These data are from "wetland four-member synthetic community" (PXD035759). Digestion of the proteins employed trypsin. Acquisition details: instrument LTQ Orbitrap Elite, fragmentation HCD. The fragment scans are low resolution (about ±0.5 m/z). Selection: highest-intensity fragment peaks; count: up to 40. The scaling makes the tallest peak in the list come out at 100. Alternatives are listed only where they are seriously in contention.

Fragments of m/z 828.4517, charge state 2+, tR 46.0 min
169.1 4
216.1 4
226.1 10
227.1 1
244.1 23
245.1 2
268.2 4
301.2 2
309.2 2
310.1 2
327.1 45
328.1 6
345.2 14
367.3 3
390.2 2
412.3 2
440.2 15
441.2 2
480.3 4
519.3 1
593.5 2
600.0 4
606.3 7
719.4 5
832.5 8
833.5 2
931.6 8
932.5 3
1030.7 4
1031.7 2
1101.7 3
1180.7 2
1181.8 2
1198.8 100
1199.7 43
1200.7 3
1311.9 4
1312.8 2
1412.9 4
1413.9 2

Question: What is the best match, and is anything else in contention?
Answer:
#1 NETIPAVVLLSEQSR (confidence 0.99)

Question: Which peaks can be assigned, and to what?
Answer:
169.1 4 unknown
216.1 4 a2
226.1 10 b2-H2O
227.1 1 unknown
244.1 23 b2
245.1 2 unknown
268.2 4 unknown
301.2 2 unknown
309.2 2 unknown
310.1 2 unknown
327.1 45 b3-H2O
328.1 6 unknown
345.2 14 b3
367.3 3 unknown
390.2 2 y3
412.3 2 unknown
440.2 15 b4-H2O
441.2 2 unknown
480.3 4 unknown
519.3 1 y4
593.5 2 unknown
600.0 4 y11^2+
606.3 7 y5
719.4 5 y6
832.5 8 y7
833.5 2 y7 M+1
931.6 8 y8
932.5 3 y8 M+1
1030.7 4 y9
1031.7 2 y9 M+1
1101.7 3 y10
1180.7 2 y11-H2O
1181.8 2 y11-NH3
1198.8 100 y11
1199.7 43 y11 M+1
1200.7 3 unknown
1311.9 4 y12
1312.8 2 y12 M+1
1412.9 4 y13
1413.9 2 y13 M+1

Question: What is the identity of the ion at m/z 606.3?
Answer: The ion y5 accounts for m/z 606.3: the last 5 residues (SEQSR), charge 1+.